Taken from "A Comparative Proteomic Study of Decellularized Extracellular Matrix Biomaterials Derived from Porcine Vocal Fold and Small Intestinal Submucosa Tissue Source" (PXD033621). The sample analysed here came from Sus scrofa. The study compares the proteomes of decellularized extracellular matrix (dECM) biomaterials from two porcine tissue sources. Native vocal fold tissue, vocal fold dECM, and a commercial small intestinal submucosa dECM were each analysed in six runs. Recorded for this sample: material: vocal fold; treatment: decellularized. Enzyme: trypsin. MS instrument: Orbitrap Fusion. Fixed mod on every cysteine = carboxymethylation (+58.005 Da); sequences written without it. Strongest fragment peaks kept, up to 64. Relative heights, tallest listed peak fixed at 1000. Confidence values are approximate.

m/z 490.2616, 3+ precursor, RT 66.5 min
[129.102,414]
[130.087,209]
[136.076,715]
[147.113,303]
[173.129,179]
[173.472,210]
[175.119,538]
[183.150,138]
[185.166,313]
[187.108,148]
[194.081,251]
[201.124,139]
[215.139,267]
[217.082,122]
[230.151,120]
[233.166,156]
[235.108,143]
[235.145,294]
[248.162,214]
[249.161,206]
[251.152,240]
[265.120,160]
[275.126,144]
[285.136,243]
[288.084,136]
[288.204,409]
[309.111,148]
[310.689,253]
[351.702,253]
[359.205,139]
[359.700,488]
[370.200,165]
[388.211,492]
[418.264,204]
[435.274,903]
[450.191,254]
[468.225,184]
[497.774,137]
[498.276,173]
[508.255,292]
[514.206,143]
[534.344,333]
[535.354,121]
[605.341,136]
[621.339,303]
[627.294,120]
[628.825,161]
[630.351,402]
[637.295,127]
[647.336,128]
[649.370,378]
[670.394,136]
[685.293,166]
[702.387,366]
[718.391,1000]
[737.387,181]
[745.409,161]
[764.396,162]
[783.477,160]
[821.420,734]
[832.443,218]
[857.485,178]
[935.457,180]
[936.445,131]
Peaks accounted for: y1 +R 175.12, y2 +L 288.20, y3 +F 435.27, y4 +V 534.34, y5 +D 649.37, y6 +D 764.40, y7 +G 821.42, b2 +LH 251.15, b3 +H 388.21, b8^2 468.23, b3-H2O 370.20, b5-H2O 630.35, internal GDD 288.08
Call: LHHFLGDDVFLR
Reliability: firm, 99%
Alternatives: n/a
Chemical formula: C69H101N19O17
Error: +0.5 ppm
Backbone bonds with an ion: 9 of 11
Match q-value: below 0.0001
Measured neutral mass: 1467.763 Da
Order not shown by the fragments: L1-H2, F4-L5